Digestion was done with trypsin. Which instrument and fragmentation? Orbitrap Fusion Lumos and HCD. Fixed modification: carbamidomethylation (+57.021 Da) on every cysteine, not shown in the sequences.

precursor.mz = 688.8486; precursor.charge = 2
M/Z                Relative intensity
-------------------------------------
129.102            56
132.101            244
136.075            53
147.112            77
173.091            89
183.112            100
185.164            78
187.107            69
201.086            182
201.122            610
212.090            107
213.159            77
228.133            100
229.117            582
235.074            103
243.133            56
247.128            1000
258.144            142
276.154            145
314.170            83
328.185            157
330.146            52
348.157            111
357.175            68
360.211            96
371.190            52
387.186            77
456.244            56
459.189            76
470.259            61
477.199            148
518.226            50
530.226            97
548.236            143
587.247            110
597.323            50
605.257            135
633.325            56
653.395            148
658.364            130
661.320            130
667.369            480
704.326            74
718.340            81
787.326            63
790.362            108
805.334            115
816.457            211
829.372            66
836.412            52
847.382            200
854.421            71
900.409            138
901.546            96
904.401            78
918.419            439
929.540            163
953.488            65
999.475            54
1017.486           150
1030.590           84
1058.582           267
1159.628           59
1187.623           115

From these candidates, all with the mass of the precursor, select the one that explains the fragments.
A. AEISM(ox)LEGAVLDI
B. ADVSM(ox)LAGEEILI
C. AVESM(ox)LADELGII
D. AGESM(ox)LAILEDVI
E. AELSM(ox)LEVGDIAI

Option A, AEISM(ox)LEGAVLDI. Matched b and y ions per candidate: 11 for A, 2 for B, 3 for C, 2 for D and 6 for E.

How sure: very strong
Explained peaks:
* 247.128 = y2
* 201.122 = IS internal
* 229.117 = y2-H2O
* 918.419 = b9
* 132.101 = y1
* 847.382 = b8
* 201.086 = b2
* 328.185 = VLD internal
* 1017.486 = b10
* 477.199 = EISM(ox) internal
* 548.236 = b5
* 900.409 = b9-H2O
* 661.320 = b6
* 348.157 = ISM(ox) internal
* 790.362 = b7
* 235.074 = SM(ox) internal
* 183.112 = IS-H2O internal
* 228.133 = GAV internal
* 530.226 = b5-H2O
* 360.211 = y3
* 173.091 = a2
* 314.170 = b3
* 185.164 = VL-CO internal
* 213.159 = VL internal
* 854.421 = b9-CH4SO
* 357.175 = EGAV internal
* 829.372 = b8-H2O
* 953.488 = b10-CH4SO
* 633.325 = a6
* 243.133 = EI internal
* 999.475 = b10-H2O
* 371.190 = LEGA internal
* 330.146 = ISM(ox)-H2O internal
* 597.323 = b6-CH4SO